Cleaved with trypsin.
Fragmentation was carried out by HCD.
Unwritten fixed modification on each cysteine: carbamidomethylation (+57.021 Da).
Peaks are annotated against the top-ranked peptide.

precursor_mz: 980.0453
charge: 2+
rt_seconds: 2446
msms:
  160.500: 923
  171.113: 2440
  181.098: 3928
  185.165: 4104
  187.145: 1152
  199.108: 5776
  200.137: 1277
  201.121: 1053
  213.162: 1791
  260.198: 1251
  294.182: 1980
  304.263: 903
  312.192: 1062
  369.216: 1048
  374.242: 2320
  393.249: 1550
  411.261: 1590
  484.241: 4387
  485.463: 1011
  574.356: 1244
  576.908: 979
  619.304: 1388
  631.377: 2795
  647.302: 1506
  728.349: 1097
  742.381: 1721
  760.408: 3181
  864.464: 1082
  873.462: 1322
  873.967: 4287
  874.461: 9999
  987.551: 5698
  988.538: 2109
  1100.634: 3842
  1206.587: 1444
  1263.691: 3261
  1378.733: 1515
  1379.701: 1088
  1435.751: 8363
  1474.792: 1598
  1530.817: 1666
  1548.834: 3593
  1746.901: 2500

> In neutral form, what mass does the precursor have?
(m/z − 1.00728) × 2 = 1958.076 Da.

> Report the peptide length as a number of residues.
It has 18 residues.

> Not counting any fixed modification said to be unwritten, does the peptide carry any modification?
No reportable modification.

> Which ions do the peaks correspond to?
260.198 y2
374.242 y3
574.356 y5
631.377 y6
760.408 y7
874.461 y8
987.551 y9
1100.634 y10
1263.691 y11
1378.733 y12
1435.751 y13
1548.834 y14
1746.901 y16
873.967 y16²⁺
213.162 b2
411.261 b4
1530.817 y14-H2O
393.249 b4-H2O
185.165 a2
171.113 LG internal
181.098 PT-H2O internal
199.108 PT internal
294.182 LPT-H2O internal
312.192 LPT internal
369.216 PTLG internal
484.241 PTLGD internal
647.302 PTLGDY internal

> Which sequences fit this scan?
VLPTLGDYLINEGSINLK
Confidence: 99%

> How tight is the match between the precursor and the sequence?
Theoretical m/z 980.0435; mass error +1.8 ppm.